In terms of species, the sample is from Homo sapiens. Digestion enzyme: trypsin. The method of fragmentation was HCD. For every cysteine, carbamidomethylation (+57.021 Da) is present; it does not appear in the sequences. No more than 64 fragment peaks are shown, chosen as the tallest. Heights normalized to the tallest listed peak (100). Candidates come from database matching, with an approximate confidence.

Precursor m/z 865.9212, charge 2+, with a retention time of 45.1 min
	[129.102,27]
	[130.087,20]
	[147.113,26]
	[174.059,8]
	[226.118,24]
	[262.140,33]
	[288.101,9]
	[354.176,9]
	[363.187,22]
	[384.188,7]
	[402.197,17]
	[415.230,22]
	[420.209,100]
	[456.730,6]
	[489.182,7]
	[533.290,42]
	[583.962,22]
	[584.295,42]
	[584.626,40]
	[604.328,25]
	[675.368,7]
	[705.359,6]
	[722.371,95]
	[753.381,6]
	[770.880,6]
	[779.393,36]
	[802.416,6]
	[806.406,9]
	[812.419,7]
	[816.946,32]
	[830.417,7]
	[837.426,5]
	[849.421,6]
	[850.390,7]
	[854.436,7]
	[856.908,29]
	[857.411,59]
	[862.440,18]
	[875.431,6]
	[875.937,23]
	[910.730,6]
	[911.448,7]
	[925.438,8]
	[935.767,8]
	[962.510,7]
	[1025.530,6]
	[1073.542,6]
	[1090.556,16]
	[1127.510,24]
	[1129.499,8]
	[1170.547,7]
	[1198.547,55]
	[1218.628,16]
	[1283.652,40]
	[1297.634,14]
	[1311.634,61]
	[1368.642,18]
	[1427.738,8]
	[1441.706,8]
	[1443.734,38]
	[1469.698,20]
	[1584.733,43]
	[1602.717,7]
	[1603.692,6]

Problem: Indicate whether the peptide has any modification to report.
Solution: Yes, acetylation on the N-terminus.

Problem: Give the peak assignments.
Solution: 129.102 (y1-18) | 130.087 (y1-17) | 147.113 (y1) | 174.059 (b1) | 226.118 (internal PQ) | 262.140 (y2) | 288.101 (b2) | 354.176 (internal PQQ) | 363.187 (y3) | 402.197 (y4-18) | 420.209 (y4) | 533.290 (y5) | 604.328 (y6) | 675.368 (y7) | 722.371 (y13^2) | 770.880 (y14-17^2) | 779.393 (y14^2) | 806.406 (y8) | 856.908 (prec-18^2) | 857.411 (prec-17^2) | 925.438 (b7) | 962.510 (y9) | 1073.542 (y10-17) | 1090.556 (y10) | 1127.510 (b9) | 1170.547 (a10) | 1198.547 (b10) | 1218.628 (y11) | 1311.634 (b11) | 1368.642 (b12) | 1441.706 (a13) | 1443.734 (y13) | 1469.698 (b13) | 1584.733 (b14)

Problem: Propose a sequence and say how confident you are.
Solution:
* (+42.01)-MNPQQQRMAAIGTDK, probability 99%

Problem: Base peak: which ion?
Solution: What appears at m/z 420.209 is y4, namely the last 4 residues (GTDK), charge 1+.

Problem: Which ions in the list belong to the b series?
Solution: b1, b2, b7, b9, b10, b11, b12, b13 and b14.

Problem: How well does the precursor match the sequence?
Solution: The theoretical value, m/z 865.9193, yields a relative error of +2.2 ppm.